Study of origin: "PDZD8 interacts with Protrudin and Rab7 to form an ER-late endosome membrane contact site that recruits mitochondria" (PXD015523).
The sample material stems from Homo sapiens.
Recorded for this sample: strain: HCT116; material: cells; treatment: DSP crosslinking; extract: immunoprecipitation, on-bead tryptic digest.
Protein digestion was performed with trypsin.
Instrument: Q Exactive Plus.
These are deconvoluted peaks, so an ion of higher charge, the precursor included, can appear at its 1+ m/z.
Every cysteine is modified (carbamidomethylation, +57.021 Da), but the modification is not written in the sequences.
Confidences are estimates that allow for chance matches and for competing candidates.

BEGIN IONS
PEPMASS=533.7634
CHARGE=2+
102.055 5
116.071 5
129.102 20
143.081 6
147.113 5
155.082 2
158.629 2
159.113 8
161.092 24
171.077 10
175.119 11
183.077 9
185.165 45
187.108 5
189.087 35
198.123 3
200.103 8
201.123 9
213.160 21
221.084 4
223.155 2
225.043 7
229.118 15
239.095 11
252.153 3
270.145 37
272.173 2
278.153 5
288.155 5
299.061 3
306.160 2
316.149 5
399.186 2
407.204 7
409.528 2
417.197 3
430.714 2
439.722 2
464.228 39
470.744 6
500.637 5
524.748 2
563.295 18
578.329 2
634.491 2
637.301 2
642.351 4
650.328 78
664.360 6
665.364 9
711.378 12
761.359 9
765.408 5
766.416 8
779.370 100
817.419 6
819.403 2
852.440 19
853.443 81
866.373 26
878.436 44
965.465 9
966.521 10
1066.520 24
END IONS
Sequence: TSVESVGTMR [0.99]
Modifications: none | Molecular formula: C42H75N13O17S | Calculated monoisotopic mass: 1065.5125 Da | Bonds covered: 9 of 9 | Protein match: Serine/threonine-protein kinase 3 (STK3, Q13188) | Protein's organism: Homo sapiens | Observed mass: 1065.512 Da
Matched peaks: 175.12 is y1+, 306.16 is y2+, 407.20 is y3+, 464.23 is y4+, 563.30 is y5+, 650.33 is y6+, 779.37 is y7+, 878.44 is y8+, 439.72 is y8++, 965.47 is y9+, 189.09 is b2+, 288.16 is b3+, 417.20 is b4+, 761.36 is b8+, 430.71 is y8-H2O++, 171.08 is b2-H2O+, 270.15 is b3-H2O+, 399.19 is b4-H2O+, 161.09 is a2+, 1066.52 is p+, 159.11 is SV-CO internal, 187.11 is SV internal, 201.12 is VE-CO internal, 229.12 is VE internal, 316.15 is SVE internal, 102.06 is E immonium